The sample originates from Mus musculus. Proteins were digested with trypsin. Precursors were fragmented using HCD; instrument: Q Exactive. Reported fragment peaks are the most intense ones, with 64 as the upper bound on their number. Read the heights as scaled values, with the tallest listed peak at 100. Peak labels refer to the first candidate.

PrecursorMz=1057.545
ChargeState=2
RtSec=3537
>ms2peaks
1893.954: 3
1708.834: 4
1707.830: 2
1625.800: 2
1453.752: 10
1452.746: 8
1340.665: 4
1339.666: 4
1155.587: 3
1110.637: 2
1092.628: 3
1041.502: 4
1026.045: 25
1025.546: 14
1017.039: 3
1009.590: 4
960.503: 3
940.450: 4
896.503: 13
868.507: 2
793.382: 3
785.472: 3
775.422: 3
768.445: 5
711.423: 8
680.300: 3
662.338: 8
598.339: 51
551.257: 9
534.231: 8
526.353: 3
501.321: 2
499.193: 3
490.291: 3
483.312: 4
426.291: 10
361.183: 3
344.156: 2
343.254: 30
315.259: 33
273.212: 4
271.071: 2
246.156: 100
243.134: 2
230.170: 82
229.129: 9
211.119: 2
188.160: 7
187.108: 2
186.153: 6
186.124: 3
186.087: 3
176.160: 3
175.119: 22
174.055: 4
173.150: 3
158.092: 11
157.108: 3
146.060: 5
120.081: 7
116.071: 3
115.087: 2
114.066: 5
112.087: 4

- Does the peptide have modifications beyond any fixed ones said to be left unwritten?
  Yes. To report: a TMT 6/10/11-plex tag on the N-terminus, oxidation on M2 and oxidation to kynurenine on W13.

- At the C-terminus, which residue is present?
  Arginine, i.e. R.

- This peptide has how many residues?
  Residues: 16.

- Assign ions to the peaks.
  Imm-R-17	112.09
Imm-F	120.08
y1-18	157.11
y1-17	158.09
y1	175.12
int GQ	186.09
y2-17	229.13
cleaved tag	230.17
int LE	243.13
y2	246.16
a1	315.26
b1	343.25
y3-17	344.16
y3	361.18
b2-64	426.29
b3-64	483.31
b2	490.29
y4-17	534.23
y4	551.26
b4-64	598.34
b4	662.34
y5	680.30
b5-64	711.42
b6-64	768.45
b5	775.42
y6	793.38
b7-64	896.50
y7	940.45
b7	960.50
b8-64	1009.59
p-64^2	1025.55
p-64^2 M+1	1026.05
y8	1041.50
b9-64	1110.64
y11	1339.67
y11 M+1	1340.67
y12	1452.75
y12 M+1	1453.75
y15-64	1707.83
y15-64 M+1	1708.83

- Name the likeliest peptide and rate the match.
  (tmt)-LM(ox)GDLGQLTFLEW(kyn)DAR
Confidence in the match: high

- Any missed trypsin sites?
  There are none.

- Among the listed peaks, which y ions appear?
  y1, y2, y3, y4, y5, y6, y7, y8, y11 and y12.

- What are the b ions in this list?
  b1, b2, b4, b5 and b7.